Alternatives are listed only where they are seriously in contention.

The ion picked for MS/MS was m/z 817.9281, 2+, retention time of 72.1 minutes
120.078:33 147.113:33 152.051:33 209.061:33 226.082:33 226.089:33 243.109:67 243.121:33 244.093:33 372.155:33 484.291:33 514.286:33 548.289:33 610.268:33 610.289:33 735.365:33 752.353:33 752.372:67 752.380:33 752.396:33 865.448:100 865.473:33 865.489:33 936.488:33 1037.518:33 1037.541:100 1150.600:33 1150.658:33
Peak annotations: y1 147.113; y5 610.289; y7 752.353; y8 865.448; y9 936.488; y10 1037.518; y11 1150.600; b2 243.109; b3 372.155; b2-NH3 226.082; b7-H2O 752.396; b8-H2O 865.473
Top hit: NQELLTAIAAGNYEK
Certainty: firm, 99%
Modified residues: none
Molecular formula: C71H115N19O25
Precursor mass error: +6.4 ppm
Explained intensity: 44%
Bond coverage: 9 of 14
Species: Chlamydomonas reinhardtii
Measured neutral mass: 1633.842 Da
Order taken from the database: N1-Q2, G11-E14

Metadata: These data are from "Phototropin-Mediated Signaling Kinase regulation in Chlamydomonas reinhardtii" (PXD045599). Organism(s): Chlamydomonas reinhardtii. Proteins were proteolysed with trypsin. The instrument used was TripleTOF 5600.